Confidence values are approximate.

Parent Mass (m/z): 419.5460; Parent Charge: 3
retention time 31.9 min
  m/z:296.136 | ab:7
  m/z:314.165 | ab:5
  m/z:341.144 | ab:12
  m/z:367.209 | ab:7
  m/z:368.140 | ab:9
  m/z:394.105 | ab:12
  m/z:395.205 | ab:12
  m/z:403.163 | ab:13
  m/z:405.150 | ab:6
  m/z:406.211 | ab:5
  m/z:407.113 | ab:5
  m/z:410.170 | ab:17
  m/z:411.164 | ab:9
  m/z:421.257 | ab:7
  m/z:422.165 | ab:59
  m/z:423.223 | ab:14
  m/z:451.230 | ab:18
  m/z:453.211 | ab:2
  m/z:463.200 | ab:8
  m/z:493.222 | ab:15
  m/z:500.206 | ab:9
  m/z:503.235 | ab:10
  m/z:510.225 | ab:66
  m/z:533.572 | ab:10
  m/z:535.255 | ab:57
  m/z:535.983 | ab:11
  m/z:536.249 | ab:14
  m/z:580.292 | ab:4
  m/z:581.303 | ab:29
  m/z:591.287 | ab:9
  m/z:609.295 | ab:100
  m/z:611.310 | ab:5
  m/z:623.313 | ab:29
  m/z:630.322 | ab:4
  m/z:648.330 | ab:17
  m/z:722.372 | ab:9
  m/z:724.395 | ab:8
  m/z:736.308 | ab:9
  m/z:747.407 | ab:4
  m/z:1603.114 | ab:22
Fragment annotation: 296.136 [b3+], 367.209 [a4+], 395.205 [b4+], 405.150 [y3-NH3+], 422.165 [y3+], 451.230 [internal-HVDV], 510.225 [b5+], 535.255 [y4+], 581.303 [a6+], 591.287 [b6-H2O+], 609.295 [b6+], 630.322 [y5-H2O+], 648.330 [y5+], 722.372 [b7+], 747.407 [y6+]
Rank 1: GTHVDVLLC(cam)DK - firm, 99%
Elemental formula: C53H89N15O18S
Matched intensity: 60%
Bonds covered: 6 of 10
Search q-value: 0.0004
Measured neutral mass: 1255.616 Da
Order taken from the database: G1-H3, C9-K11

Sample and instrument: The digesting enzyme was trypsin. Source instrument: timsTOF Pro.